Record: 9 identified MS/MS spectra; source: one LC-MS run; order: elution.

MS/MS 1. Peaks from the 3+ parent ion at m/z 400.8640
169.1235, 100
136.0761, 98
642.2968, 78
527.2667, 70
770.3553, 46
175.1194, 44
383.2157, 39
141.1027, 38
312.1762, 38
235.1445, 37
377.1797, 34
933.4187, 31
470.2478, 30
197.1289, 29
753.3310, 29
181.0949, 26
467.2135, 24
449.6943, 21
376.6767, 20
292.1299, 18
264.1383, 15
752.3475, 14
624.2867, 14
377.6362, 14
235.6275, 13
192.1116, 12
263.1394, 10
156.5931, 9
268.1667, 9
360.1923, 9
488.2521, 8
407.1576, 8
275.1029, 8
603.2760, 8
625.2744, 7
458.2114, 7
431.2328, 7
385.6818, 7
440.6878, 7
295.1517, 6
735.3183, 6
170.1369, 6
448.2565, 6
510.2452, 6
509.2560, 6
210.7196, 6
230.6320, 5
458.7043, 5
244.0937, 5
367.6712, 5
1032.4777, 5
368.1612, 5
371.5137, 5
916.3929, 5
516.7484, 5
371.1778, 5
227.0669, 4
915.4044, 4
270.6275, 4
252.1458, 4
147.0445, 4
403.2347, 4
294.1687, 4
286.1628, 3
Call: APVYQDGSAHR
Conf.: high
PTMs: none
Matched peaks: 136.0761: immonium Y, 141.1027: a2, 156.5931: y2++, 175.1194: y1, 192.1116: y3++, 197.1289: int. PV, 235.1445: int. VY-CO, 235.6275: y4++, 244.0937: int. QD, 263.1394: int. VY, 264.1383: y5++, 268.1667: b3, 292.1299: int. YQ, 294.1687: y2-H2O, 295.1517: y2-NH3, 312.1762: y2, 360.1923: int. PVY, 376.6767: y7-H2O++, 383.2157: y3, 385.6818: y7++, 403.2347: a4, 407.1576: int. YQD, 431.2328: b4, 458.2114: y8-H2O++, 458.7043: y8-NH3++, 467.2135: y8++, 470.2478: y4, 488.2521: int. PVYQ, 509.2560: y5-H2O, 510.2452: y5-NH3, 516.7484: y9++, 527.2667: y5, 603.2760: int. PVYQD, 624.2867: y6-H2O, 625.2744: y6-NH3, 642.2968: y6, 752.3475: y7-H2O, 753.3310: y7-NH3, 770.3553: y7, 915.4044: y8-H2O, 916.3929: y8-NH3, 933.4187: y8

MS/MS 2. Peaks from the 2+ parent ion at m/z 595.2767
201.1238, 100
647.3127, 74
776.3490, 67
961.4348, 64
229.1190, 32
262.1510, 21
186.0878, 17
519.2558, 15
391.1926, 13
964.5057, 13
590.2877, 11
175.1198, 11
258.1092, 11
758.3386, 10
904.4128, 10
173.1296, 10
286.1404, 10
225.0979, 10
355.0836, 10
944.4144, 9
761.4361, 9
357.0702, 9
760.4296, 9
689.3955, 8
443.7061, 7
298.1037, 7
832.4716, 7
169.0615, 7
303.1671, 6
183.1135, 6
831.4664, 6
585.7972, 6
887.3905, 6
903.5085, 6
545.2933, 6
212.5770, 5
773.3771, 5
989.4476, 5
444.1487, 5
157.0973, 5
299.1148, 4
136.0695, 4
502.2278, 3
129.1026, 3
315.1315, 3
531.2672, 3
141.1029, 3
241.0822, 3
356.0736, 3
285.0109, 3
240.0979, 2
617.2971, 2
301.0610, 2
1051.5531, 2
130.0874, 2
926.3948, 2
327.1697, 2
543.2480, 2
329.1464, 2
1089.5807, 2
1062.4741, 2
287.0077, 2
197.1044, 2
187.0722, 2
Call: DLGQEGAQESR
Conf.: high
PTMs: none
Matched peaks: 169.0615: int. EG-H2O, 175.1198: y1, 186.0878: int. GQ, 187.0722: int. EG, 201.1238: a2, 229.1190: b2, 240.0979: int. QE-H2O, 258.1092: int. QE, 262.1510: y2, 286.1404: b3, 315.1315: int. GQE, 329.1464: int. AQE, 391.1926: y3, 443.7061: y8-H2O++, 502.2278: y4-NH3, 519.2558: y4, 543.2480: b5, 590.2877: y5, 647.3127: y6, 758.3386: y7-H2O, 776.3490: y7, 887.3905: y8-NH3, 904.4128: y8, 944.4144: y9-NH3, 961.4348: y9

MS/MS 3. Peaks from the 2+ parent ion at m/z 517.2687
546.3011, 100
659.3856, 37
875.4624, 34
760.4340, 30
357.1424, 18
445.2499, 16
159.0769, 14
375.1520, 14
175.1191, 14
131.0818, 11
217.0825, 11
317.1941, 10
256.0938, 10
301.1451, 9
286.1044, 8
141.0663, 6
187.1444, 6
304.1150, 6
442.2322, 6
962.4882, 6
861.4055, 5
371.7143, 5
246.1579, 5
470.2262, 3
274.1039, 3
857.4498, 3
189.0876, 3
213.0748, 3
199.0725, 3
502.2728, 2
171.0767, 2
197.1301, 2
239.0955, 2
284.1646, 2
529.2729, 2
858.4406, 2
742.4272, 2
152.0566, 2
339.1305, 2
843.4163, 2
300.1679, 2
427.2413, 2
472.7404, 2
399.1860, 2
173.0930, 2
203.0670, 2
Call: ASDTITQAAR
Conf.: high
PTMs: none
Matched peaks: 131.0818: a2, 141.0663: b2-H2O, 159.0769: b2, 175.1191: y1, 189.0876: int. DT-CO, 199.0725: int. DT-H2O, 203.0670: int. SD, 217.0825: int. DT, 246.1579: y2, 256.0938: b3-H2O, 274.1039: b3, 286.1044: int. SDT-H2O, 300.1679: y3-NH3, 304.1150: int. SDT, 317.1941: y3, 357.1424: b4-H2O, 371.7143: y7-H2O++, 375.1520: b4, 427.2413: y4-H2O, 445.2499: y4, 470.2262: b5-H2O, 472.7404: y9-H2O++, 529.2729: y5-NH3, 546.3011: y5, 659.3856: y6, 742.4272: y7-H2O, 760.4340: y7, 857.4498: y8-H2O, 858.4406: y8-NH3, 875.4624: y8, 962.4882: y9

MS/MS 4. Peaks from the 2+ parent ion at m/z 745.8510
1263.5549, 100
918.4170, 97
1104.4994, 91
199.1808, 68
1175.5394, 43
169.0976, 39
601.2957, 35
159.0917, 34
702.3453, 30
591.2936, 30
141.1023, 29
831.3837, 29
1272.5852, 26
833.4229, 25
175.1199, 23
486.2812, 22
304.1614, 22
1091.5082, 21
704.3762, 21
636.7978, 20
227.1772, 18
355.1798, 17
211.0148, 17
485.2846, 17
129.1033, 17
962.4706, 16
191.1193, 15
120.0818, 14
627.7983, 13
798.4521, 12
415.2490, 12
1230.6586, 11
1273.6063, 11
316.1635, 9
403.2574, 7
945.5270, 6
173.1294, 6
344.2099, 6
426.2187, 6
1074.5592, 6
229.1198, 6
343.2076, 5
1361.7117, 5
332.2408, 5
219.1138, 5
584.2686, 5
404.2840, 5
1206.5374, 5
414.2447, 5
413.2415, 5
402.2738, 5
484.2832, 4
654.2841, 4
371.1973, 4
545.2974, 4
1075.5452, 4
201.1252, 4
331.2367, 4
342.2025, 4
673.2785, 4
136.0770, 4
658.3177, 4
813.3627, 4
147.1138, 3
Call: AFPAWSETPAEER
Conf.: high
PTMs: none
Matched peaks: 120.0818: immonium F, 141.1023: int. PA-CO, 159.0917: immonium W, 169.0976: int. PA, 175.1199: y1, 191.1193: a2, 219.1138: b2, 304.1614: y2, 316.1635: b3, 355.1798: int. PAW, 584.2686: y5-NH3, 601.2957: y5, 627.7983: y11-H2O++, 636.7978: y11++, 702.3453: y6, 813.3627: y7-H2O, 831.3837: y7, 918.4170: y8, 1104.4994: y9, 1175.5394: y10, 1272.5852: y11
Probable second peptide in the scan: LIGDEEEIGMVER (2+, m/z 745.37): 227.1772: b2, 591.2936: y5, 704.3762: y6, 833.4229: y7, 1091.5082: y9, 1206.5374: y10, 1263.5549: y11

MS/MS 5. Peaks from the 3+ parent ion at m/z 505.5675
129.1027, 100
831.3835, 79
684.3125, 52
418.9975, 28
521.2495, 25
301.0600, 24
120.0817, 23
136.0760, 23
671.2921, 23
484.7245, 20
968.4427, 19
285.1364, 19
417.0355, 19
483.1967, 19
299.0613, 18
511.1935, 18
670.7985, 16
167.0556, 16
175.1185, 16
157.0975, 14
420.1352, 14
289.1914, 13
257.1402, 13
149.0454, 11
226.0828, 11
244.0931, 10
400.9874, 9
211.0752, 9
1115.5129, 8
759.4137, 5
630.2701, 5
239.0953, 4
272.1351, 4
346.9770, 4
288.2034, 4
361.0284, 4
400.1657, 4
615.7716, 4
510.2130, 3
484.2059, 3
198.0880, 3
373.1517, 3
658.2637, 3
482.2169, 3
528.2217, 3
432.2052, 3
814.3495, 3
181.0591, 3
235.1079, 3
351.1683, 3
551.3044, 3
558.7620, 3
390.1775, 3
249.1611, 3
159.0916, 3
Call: GVQDFHFYTMNR
Conf.: high
PTMs: none
Matched peaks: 120.0817: immonium F, 129.1027: a2, 136.0760: immonium Y, 157.0975: b2, 175.1185: y1, 244.0931: int. QD, 257.1402: int. FH-CO, 272.1351: y2-NH3, 285.1364: int. FH, 400.1657: int. DFH, 432.2052: int. FHF, 484.7245: y7++, 521.2495: y4, 528.2217: int. QDFH, 615.7716: y9++, 670.7985: b11++, 671.2921: y10-NH3++, 684.3125: b6, 814.3495: b7-NH3, 831.3835: b7, 968.4427: y7, 1115.5129: y8

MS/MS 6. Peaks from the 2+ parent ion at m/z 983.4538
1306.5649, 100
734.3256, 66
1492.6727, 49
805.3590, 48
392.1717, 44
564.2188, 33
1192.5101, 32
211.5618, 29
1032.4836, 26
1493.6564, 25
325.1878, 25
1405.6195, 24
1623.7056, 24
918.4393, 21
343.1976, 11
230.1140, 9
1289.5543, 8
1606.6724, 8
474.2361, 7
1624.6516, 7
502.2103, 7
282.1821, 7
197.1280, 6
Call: LTQMSVNC[Carbamidomethyl]NLAGLGDC[Carbamidomethyl]GR
Conf.: high
PTMs: carbamidomethylation on C8 and carbamidomethylation on C16
Matched peaks: 197.1280: b2-H2O, 230.1140: int. TQ, 325.1878: b3-H2O, 343.1976: b3, 392.1717: y3, 474.2361: b4, 502.2103: int. NC[Carbamidomethyl]NL, 564.2188: y5, 734.3256: y7, 805.3590: y8, 918.4393: y9, 1032.4836: y10, 1192.5101: y11, 1289.5543: y12-NH3, 1306.5649: y12, 1405.6195: y13, 1492.6727: y14, 1606.6724: y15-NH3, 1623.7056: y15

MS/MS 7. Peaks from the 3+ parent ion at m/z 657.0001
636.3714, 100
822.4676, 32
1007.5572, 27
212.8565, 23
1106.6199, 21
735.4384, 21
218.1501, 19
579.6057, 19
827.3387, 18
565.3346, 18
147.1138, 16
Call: SSTTDEIEVGQSVASLFAK
Conf.: fairly high
PTMs: none
Matched peaks: 147.1138: y1, 218.1501: y2, 565.3346: y5, 636.3714: y6, 735.4384: y7, 822.4676: y8, 1007.5572: y10, 1106.6199: y11

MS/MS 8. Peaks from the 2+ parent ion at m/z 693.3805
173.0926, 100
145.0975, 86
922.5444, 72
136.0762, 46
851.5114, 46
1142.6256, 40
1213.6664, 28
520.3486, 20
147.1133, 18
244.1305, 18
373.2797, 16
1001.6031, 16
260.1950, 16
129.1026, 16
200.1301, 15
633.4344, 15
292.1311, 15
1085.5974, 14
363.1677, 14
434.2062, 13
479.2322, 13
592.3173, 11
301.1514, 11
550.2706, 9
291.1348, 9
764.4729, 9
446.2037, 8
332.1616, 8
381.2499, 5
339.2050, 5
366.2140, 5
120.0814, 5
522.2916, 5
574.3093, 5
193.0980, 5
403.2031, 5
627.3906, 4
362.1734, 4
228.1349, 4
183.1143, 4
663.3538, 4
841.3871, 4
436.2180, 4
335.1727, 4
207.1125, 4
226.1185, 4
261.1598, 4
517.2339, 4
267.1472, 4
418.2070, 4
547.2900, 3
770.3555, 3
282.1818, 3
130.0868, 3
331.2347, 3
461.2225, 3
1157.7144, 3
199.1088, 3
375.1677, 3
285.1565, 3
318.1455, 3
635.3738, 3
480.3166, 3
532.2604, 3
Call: TAAGYASMLFIIK
Conf.: high
PTMs: none
Matched peaks: 120.0814: immonium F, 129.1026: y1-H2O, 130.0868: y1-NH3, 136.0762: immonium Y, 145.0975: a2, 147.1133: y1, 173.0926: b2, 226.1185: b3-H2O, 244.1305: b3, 260.1950: y2, 261.1598: int. LF, 292.1311: int. AGY, 301.1514: b4, 332.1616: int. SML, 363.1677: int. AAGY, 373.2797: y3, 403.2031: int. ASML, 446.2037: b5-H2O, 479.2322: int. SMLF, 517.2339: b6-H2O, 520.3486: y4, 633.4344: y5, 764.4729: y6, 851.5114: y7, 922.5444: y8, 1085.5974: y9, 1142.6256: y10, 1213.6664: y11

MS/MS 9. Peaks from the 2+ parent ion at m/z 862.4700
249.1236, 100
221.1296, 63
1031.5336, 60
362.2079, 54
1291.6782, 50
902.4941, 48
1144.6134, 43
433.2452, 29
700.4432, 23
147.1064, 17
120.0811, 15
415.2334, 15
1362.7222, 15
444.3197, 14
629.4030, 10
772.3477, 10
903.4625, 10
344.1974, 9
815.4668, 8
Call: TFLAFLESDAGQAIIK
Conf.: high
PTMs: none
Matched peaks: 120.0811: immonium F, 221.1296: a2, 249.1236: b2, 344.1974: b3-H2O, 362.2079: b3, 415.2334: b4-H2O, 433.2452: b4, 444.3197: y4, 629.4030: y6, 700.4432: y7, 815.4668: y8, 902.4941: y9, 1031.5336: y10, 1144.6134: y11, 1291.6782: y12, 1362.7222: y13

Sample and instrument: Derived from Brucella abortus. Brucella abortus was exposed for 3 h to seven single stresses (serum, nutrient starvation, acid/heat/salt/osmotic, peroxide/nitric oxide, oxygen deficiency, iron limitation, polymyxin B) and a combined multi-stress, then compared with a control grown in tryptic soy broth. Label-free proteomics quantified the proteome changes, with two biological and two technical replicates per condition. Cells were washed, sonicated in lysis buffer, then proteins were reduced, alkylated and trypsin-digested in solution. Nano-LC C18, 195 min gradient, Q Exactive HF, data-dependent top-15 HCD, label-free quantification with Proteome Discoverer/SEQUEST. Recorded for this sample: strain: 104-M; material: cells. The proteins underwent trypsin digestion.